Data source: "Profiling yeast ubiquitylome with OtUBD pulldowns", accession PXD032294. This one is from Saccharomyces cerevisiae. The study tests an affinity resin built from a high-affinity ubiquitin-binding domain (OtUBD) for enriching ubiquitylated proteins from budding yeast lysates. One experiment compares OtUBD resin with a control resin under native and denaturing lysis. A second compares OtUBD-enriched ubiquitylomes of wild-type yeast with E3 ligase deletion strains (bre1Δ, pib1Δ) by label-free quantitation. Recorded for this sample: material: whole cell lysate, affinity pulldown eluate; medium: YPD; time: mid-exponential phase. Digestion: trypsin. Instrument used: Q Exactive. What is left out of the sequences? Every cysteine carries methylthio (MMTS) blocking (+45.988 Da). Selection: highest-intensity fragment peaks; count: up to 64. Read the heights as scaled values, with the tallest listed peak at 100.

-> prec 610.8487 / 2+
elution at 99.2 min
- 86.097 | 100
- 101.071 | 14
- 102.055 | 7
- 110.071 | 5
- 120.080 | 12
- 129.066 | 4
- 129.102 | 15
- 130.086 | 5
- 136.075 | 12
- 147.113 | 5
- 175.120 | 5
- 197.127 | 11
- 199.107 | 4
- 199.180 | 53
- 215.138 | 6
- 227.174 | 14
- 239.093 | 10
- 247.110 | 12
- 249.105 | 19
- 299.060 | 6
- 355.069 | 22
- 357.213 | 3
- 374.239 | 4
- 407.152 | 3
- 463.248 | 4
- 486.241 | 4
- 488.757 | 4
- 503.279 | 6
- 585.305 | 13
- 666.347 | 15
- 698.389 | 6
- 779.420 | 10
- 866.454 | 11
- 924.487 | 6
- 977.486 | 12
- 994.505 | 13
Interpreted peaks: 86.097 (imm. L/I) | 101.071 (imm. Q) | 102.055 (imm. E) | 129.102 (y1-H2O) | 130.086 (y1-NH3) | 136.075 (imm. Y) | 147.113 (y1) | 199.180 (a2) | 227.174 (b2) | 357.213 (y3-NH3) | 374.239 (y3) | 407.152 (YEN internal) | 488.757 (y8-H2O++) | 503.279 (y4) | 666.347 (y5) | 779.420 (y6) | 866.454 (y7) | 977.486 (y8-NH3) | 994.505 (y8)
Possible identities:
1. IIQSLYENLK | 99%
Precursor mass error: +1.3 ppm
Explained intensity: 67%
Cleavages seen: 7 of 9
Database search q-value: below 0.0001
Protein's organism: Saccharomyces cerevisiae
Neutral mass: 1219.683 Da